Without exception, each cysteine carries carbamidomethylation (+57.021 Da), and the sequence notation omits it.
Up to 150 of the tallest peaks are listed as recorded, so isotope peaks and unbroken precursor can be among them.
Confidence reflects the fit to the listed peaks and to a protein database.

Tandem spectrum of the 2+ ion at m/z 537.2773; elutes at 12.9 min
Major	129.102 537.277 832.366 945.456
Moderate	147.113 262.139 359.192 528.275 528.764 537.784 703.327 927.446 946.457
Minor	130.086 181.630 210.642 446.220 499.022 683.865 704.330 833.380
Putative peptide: KLEEQSPDK - firm
Mods: none; Mass error: -0.0 ppm; Cleavages seen: 7 of 8; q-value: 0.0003; Protein: Translationally-controlled tumor protein homolog (RvY_02549-1, A0A1D1US52); Measured neutral mass: 1072.540 Da; Order taken from the database: E4-Q5
Annotation: y1-18 (129.102); y1-17 (130.086); y1 (147.113); y2 (262.139); y3 (359.192); y4 (446.220); parent-18^2 (528.275); parent-17^2 (528.764); parent^2 (537.277); parent^2 M+1 (537.784); y6 (703.327); y6 M+1 (704.330); y7 (832.366); b8 (927.446); y8 (945.456); y8 M+1 (946.457)

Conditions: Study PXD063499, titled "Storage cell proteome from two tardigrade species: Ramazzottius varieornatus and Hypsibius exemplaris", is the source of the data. Species listed for the study: Ramazzottius varieornatus and Hypsibius exemplaris. Sample details: material: storage cells; treatment: starved 48 h. Protein cleavage by trypsin. Instrument: Orbitrap Exploris 480 (fragmentation by HCD).